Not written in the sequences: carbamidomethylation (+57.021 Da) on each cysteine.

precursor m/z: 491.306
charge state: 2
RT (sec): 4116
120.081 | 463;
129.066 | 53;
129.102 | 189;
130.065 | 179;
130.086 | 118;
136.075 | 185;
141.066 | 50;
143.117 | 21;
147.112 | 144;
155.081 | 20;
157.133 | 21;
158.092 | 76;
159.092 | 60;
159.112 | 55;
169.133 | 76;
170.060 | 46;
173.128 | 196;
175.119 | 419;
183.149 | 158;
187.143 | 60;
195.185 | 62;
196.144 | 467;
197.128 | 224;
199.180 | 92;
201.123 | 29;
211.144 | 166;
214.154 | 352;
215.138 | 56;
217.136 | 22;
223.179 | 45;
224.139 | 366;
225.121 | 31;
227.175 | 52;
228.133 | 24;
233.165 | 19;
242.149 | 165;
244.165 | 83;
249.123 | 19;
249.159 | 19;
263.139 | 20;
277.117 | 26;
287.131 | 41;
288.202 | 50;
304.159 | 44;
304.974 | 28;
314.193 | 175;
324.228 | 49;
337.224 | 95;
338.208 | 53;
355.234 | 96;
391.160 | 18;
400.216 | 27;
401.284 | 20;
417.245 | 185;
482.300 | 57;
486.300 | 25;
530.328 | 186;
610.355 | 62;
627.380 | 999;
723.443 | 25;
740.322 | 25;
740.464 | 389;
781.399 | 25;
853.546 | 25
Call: QLLPLLER (99%)
Modifications: none
Elemental formula: C45H80N12O12
Protein match: Transport and Golgi organization protein 6 homolog (Tango6, Q8C3S2)
Location: 724-731
Taxon: Mus musculus
Neutral mass: 980.597 Da
Order not fixed by the main ion series: none
Interpreted peaks: y5 627.380, y1 175.119, y6 740.464, b2-H2O 224.139, a2 214.154, y4 530.328, y3 417.245, y5²⁺ 314.193, int. LP 211.144, b2 242.149, int. LP-CO 183.149, b3 355.234, b3-H2O 337.224, int. LL-CO 199.180, y1-NH3 158.092, y5-NH3 610.355, p-H2O²⁺ 482.300, b3-NH3 338.208, int. LL 227.175, int. LLP 324.228, y2 304.159, y2-NH3 287.131, b2-NH3 225.121, y3-NH3 400.216, y7 853.546, y6-NH3 723.443

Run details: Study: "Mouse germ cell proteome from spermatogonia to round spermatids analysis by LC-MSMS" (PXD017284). organism=Mus musculus. The sample: material: male germ cells; fraction: fraction 4. The protease here was trypsin. Measured on Q Exactive HF (HCD).